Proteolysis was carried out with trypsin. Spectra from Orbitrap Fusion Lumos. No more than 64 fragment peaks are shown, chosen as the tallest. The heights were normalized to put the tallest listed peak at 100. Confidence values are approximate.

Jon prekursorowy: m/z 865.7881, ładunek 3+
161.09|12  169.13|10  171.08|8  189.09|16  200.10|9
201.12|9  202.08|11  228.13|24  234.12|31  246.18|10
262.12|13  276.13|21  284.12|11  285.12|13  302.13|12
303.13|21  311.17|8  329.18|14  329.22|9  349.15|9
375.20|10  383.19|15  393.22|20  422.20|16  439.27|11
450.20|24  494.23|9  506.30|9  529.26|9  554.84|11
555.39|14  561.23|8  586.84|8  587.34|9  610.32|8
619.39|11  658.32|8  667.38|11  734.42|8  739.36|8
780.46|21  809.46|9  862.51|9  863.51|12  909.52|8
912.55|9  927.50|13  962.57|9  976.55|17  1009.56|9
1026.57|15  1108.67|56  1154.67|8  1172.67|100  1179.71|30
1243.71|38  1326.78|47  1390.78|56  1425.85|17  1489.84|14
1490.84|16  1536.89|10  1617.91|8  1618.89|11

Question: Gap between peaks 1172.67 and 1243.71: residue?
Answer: A residue mass of 71.04, that of alanine (A), matches the observed gap of 71.04.

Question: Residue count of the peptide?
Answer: It has 23 residues.

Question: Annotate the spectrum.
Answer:
* 246.18 = y2
* 393.22 = y3
* 506.30 = y4
* 619.39 = y5
* 734.42 = y6
* 862.51 = y7
* 976.55 = y8
* 1172.67 = y10
* 586.84 = y10^2
* 1243.71 = y11
* 1390.78 = y12
* 1489.84 = y13
* 1617.91 = y14
* 809.46 = y14^2
* 909.52 = y16^2
* 1009.56 = y18^2
* 189.09 = b2
* 303.13 = b3
* 450.20 = b4
* 329.22 = y3-64
* 555.39 = y5-64
* 912.55 = y8-64
* 1108.67 = y10-64
* 1154.67 = y10-18
* 554.84 = y10-64^2
* 1179.71 = y11-64
* 1326.78 = y12-64
* 1425.85 = y13-64
* 171.08 = b2-18
* 285.12 = b3-18
* 561.23 = b5-17
* 161.09 = a2
* 422.20 = a4
* 200.10 = internal QA
* 201.12 = internal TV
* 202.08 = internal SN
* 228.13 = internal VQ
* 234.12 = internal NF-28
* 262.12 = internal NF
* 276.13 = internal FQ
* 284.12 = internal AET-18
* 302.13 = internal AET
* 311.17 = internal PVN
* 329.18 = internal TVQ
* 349.15 = internal SNF
* 375.20 = internal QVF
* 439.27 = internal PVNK
* 667.38 = internal PVNKDI
* 587.34 = y10^2 13C
* 1490.84 = y13 13C

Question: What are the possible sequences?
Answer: TSNFQAETVQVFAPVNKDILM[+15.9949]VK
Est. probability: 99%

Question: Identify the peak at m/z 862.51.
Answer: The peak at m/z 862.51 is y7: the last 7 residues (KDILMVK), charge 1+.

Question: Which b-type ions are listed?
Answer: b2, b3 and b4.

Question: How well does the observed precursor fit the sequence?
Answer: Theoretical m/z 865.7878; mass error +0.4 ppm.